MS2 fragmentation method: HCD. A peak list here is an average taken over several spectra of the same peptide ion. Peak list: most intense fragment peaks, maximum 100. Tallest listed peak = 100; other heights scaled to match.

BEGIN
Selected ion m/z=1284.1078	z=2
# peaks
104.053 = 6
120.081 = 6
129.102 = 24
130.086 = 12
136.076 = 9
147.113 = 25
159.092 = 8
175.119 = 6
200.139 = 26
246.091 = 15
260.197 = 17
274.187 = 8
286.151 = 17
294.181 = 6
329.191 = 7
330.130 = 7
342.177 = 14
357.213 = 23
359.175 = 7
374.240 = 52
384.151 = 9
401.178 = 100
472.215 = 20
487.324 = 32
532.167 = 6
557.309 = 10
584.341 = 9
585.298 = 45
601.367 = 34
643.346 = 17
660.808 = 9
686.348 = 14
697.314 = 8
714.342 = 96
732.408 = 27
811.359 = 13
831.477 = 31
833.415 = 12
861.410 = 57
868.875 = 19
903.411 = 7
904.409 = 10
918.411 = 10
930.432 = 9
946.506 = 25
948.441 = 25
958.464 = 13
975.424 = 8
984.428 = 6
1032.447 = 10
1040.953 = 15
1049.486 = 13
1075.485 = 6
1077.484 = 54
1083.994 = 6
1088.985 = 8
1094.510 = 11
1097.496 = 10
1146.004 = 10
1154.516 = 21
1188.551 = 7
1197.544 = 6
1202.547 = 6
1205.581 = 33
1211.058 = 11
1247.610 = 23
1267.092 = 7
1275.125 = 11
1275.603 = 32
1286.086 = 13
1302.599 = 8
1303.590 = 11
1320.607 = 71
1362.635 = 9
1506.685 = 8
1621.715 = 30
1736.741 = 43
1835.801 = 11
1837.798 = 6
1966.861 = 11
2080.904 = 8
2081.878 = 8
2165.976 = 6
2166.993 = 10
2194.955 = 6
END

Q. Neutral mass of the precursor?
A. Take the m/z, subtract 1.00728, multiply what remains by 2, and you get 2566.201 Da.

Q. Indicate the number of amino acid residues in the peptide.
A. It contains 21 residues.

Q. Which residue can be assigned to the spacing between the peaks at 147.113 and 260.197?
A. The residue mass of leucine or isoleucine (L/I) is 113.084, which matches the gap of 113.084.

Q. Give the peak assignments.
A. b(3)+ (401.178), b(6)+ (714.342), b(11)+ (1320.607), b(7)+ (861.410), b(9)+ (1077.484), y(3)+ (374.240), b(5)+ (585.298), b(14)+ (1736.741), y(5)+ (601.367), b(10)+ (1205.581), y(4)+ (487.324), precursor-NH3++ (1275.603), y(7)+ (831.477), b(13)+ (1621.715), y(6)+ (732.408), y(8)+ (946.506), b(8)+ (948.441), y(1)+ (147.113), y(1)-H2O+ (129.102), y(10)+ (1247.610), y(3)-NH3+ (357.213), b(19)++ (1154.516), b(4)+ (472.215), b(14)++ (868.875), y(2)+ (260.197), b(2)+ (286.151), b(17)++ (1040.953), int(MN) (246.091), int(NLN) (342.177), a(6)+ (686.348), b(13)++ (811.359), a(9)+ (1049.486), a(7)+ (833.415), y(1)-NH3+ (130.086), b(15)+ (1835.801), b(11)-NH3+ (1303.590), b(20)++ (1211.058), b(16)+ (1966.861), b(18)++ (1097.496), b(19)-NH3++ (1146.004), a(5)+ (557.309), b(15)++ (918.411), y(5)-NH3+ (584.341), b(3)-NH3+ (384.151), b(11)++ (660.808), y(11)+ (1362.635), b(8)-H2O+ (930.432), imm. W (159.092), b(17)+ 13C (2081.878), b(11)-H2O+ (1302.599), b(12)+ (1506.685), b(17)+ (2080.904), b(6)-NH3+ (697.314), b(18)-NH3++ (1088.985), b(16)-NH3++ (975.424), int(MNL) (359.175), b(10)-NH3+ (1188.551), int(DDV) (330.130), y(20)-NH3++ (1197.544), int(DWDD) (532.167), b(20)-NH3++ (1202.547), imm. F (120.081), imm. M (104.053)

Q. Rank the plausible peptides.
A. REDALEFSEKDWDDVMNLNIK
Reliability: firm
Alternatives: none